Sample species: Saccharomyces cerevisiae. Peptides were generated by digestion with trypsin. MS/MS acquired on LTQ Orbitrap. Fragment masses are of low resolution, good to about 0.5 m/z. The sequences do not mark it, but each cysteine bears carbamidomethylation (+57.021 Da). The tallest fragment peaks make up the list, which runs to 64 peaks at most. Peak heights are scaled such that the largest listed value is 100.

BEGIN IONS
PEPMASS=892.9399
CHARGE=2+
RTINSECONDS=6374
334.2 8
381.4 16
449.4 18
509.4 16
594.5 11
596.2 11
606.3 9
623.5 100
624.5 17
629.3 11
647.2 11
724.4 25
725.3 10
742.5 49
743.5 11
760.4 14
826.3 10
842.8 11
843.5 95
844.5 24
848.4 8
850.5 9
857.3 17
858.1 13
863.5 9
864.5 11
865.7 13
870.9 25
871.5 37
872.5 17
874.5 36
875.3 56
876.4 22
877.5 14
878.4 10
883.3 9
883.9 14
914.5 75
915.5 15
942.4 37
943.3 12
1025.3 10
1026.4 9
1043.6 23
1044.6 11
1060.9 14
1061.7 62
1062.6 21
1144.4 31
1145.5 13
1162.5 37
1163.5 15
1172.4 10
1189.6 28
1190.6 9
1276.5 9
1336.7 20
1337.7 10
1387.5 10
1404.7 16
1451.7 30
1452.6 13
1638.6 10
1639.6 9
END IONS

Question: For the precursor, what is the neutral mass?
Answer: The m/z less the proton mass (1.00728), all multiplied by 2, is 1783.865 Da.

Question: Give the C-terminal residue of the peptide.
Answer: Lysine (K)

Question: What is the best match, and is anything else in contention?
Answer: FWDFQFATLNQSFK[Label:13C(6)]
Assignment confidence: 99%
Lower-ranked matches: none

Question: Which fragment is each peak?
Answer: 843.5 = y7, 914.5 = y8, 1061.7 = y9, 742.5 = y6, 942.4 = b7, 871.5 = b6, 1451.7 = y12, 1189.6 = y10, 724.4 = b5, 844.5 = y7 M+1, 1043.6 = b8, 1062.6 = y9 M+1, 1336.7 = y11, 449.4 = b3, 872.5 = b6 M+1, 915.5 = y8 M+1, 883.9 = precursor-H2O++, 1452.6 = y12 M+1, 943.3 = b7 M+1, 1044.6 = b8 M+1, 596.2 = b4, 629.3 = y5, 743.5 = y6 M+1, 1337.7 = y11 M+1, 725.3 = b5 M+1, 1190.6 = y10 M+1, 334.2 = b2

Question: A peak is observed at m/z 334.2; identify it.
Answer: The m/z 334.2 peak is b2, meaning the first 2 residues (FW), charge 1+.

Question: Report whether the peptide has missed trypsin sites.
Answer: Zero missed sites.

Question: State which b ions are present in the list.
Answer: b2, b3, b4, b5, b6, b7 and b8.